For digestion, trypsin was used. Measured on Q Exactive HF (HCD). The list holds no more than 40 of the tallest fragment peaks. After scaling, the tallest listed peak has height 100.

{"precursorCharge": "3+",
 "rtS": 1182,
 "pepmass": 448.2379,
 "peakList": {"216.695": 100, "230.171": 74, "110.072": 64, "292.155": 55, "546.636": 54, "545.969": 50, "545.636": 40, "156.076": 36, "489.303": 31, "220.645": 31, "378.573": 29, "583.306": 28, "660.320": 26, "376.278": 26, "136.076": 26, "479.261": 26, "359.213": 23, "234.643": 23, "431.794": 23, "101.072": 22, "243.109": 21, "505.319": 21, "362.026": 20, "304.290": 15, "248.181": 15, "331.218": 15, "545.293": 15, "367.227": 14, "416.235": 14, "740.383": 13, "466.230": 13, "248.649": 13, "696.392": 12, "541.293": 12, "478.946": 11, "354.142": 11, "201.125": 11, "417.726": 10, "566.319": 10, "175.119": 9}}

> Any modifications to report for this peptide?
Yes. Reportable: a TMT 6/10/11-plex tag on the N-terminus.

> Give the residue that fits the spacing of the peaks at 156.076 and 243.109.
For a gap of 87.033, the match is serine (S), with residue mass 87.032.

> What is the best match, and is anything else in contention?
1) (+229.16)-THDLYIQSH, probability 0.99

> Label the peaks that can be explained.
y1 156.076 | y2 243.109 | b1 331.218 | b2^2+ 234.643 | b3 583.306 | b3^2+ 292.155 | b4 696.392 | y3-17 354.142 | immonium Q 101.072 | immonium H 110.072 | immonium Y 136.076 | tag ion 230.171

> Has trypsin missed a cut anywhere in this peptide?
Missed sites: 0.